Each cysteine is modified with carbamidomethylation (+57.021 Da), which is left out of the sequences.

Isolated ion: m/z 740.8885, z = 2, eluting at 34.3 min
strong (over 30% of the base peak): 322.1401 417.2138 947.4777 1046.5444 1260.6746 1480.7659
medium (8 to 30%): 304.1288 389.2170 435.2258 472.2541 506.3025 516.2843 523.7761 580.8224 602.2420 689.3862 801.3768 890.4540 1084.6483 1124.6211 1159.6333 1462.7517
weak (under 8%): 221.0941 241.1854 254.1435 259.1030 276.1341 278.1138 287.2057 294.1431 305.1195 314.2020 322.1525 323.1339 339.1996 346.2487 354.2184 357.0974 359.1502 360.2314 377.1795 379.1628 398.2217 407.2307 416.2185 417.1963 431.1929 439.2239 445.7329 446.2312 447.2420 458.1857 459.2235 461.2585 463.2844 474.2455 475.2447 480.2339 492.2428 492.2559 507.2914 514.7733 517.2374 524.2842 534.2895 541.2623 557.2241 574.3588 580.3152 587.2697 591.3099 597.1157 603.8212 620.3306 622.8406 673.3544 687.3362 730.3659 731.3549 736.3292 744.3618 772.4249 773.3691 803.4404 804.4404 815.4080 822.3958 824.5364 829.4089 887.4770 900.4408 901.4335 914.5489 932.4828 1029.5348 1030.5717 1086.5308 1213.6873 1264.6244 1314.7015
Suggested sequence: GYTLVGSNDLDKAK (very high, 99%)
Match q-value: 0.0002
Protein's organism: Caulobacter vibrioides
Fragment ions: y9 = 947.4777 | precursor = 1480.7659 | y10 = 1046.5444 | b3 = 322.1401 | y12 = 1260.6746 | b4-H2O = 417.2138 | b4 = 435.2258 | b3-H2O = 304.1288 | y8 = 890.4540 | y10 2+ = 523.7761 | b5-H2O = 516.2843 | y6 = 689.3862 | y11 = 1159.6333 | y11 2+ 13C = 580.8224 | y11 2+ = 580.3152 | b5 = 534.2895 | y3 = 346.2487 | a3 = 294.1431 | a4 = 407.2307 | internal NDLD = 458.1857 | y9 2+ = 474.2455 | y7 = 803.4404 | internal GSN = 259.1030 | b2 = 221.0941 | y8 2+ = 445.7329 | y10-H2O 2+ = 514.7733 | y5 = 574.3588 | y10-NH3 = 1029.5348 | b6 = 591.3099

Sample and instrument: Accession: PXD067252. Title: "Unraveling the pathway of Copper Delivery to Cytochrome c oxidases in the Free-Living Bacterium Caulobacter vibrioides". Species of origin: Caulobacter vibrioides NA1000. Recorded for this sample: strain: NA1000; material: whole cells. Enzymatic digestion was performed using trypsin. Analysis was carried out on timsTOF Pro.